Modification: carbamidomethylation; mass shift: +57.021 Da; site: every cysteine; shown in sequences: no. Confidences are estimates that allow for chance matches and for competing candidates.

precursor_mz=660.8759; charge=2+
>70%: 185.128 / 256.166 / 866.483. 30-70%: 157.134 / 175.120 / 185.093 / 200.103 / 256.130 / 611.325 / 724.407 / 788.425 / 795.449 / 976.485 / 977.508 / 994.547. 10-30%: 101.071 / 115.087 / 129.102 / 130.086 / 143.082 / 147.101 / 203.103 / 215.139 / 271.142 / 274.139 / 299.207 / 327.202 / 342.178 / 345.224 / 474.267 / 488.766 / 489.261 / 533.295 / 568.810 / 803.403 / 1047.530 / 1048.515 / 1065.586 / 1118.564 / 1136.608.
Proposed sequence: LAAAQAALHEAVR - 99%
Modified residues: none | Elemental formula: C57H97N19O17 | Precursor error: +4.7 ppm | Bond coverage: 10 of 12 | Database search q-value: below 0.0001 | Species: Chlamydomonas reinhardtii | Neutral mass: 1319.737 Da | Residues the ladder does not order: L1-A2, A11-V12
Peak assignments: 175.12 y1; 345.22 y3; 474.27 y4; 611.33 y5; 724.41 y6; 795.45 y7; 866.48 y8; 994.55 y9; 1065.59 y10; 533.30 y10++; 1136.61 y11; 568.81 y11++; 185.13 b2; 256.17 b3; 327.20 b4; 488.77 b10++; 977.51 y9-NH3; 489.26 y9-NH3++; 157.13 a2; 299.21 a4; 115.09 int(AA-CO); 143.08 int(AA); 200.10 int(AQ); 271.14 int(AAQ); 342.18 int(AAAQ); 101.07 imm Q

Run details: The sample originates from Chlamydomonas reinhardtii. Experimental condition: strain: 21gr (CC-1690, mt+); genotype: wild type; material: cilia. The protein sample was treated with trypsin for digestion. The spectra come from Q Exactive HF, and fragmentation was by HCD.